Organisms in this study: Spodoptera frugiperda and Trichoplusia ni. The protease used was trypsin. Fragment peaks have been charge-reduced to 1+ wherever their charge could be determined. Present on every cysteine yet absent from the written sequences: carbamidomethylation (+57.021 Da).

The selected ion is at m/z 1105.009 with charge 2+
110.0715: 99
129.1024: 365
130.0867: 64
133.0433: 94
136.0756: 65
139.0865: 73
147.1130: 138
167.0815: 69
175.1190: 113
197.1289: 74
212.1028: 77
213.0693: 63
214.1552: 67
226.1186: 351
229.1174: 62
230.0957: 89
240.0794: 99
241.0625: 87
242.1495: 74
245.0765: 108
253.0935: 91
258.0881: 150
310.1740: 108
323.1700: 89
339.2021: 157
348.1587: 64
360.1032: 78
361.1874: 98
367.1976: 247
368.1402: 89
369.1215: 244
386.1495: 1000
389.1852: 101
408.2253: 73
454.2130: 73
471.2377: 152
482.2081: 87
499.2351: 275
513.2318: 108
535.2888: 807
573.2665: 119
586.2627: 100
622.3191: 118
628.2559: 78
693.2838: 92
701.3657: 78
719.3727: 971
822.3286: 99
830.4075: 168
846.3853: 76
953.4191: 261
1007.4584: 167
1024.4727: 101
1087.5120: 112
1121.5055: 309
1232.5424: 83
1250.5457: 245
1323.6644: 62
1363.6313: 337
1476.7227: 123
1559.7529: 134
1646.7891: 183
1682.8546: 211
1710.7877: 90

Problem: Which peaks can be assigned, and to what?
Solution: 147.1130 [y1] | 310.1740 [y2] | 367.1976 [y3] | 535.2888 [y5] | 622.3191 [y6] | 719.3727 [y7] | 1007.4584 [y9] | 1121.5055 [y10] | 1250.5457 [y11] | 1363.6313 [y12] | 1476.7227 [y13] | 1710.7877 [y15] | 258.0881 [b2] | 386.1495 [b3] | 499.2351 [b4] | 586.2627 [b5] | 846.3853 [b7] | 129.1024 [y1-18] | 130.0867 [y1-17] | 701.3657 [y7-18] | 830.4075 [y8-17] | 1232.5424 [y11-18] | 1559.7529 [y14-64] | 1646.7891 [y15-64] | 240.0794 [b2-18] | 368.1402 [b3-18] | 369.1215 [b3-17] | 482.2081 [b4-17] | 133.0433 [a1] | 230.0957 [a2] | 471.2377 [a4] | 214.1552 [internal QL-28] | 226.1186 [internal PQ] | 242.1495 [internal QL] | 339.2021 [internal PQL] | 348.1587 [internal LSM[+15.9949]] | 389.1852 [internal PAGY] | 573.2665 [internal PQLSM[+15.9949]] | 136.0756 [Y immonium]

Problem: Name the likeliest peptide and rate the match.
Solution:
#1 CPQLSM[+15.9949]ILENCQPSPAGYK - 0.99

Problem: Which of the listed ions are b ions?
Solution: b2, b3, b4, b5 and b7.

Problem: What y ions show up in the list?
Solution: y1, y2, y3, y5, y6, y7, y9, y10, y11, y12, y13 and y15.

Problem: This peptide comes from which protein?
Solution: Fanconi anemia group I protein homolog isoform X1 (LOC118264521, A0A9R0F3L4, Spodoptera frugiperda), residues 497 to 515 (other genes whose proteins hold it: 1).

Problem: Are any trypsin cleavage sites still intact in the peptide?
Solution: The peptide contains none.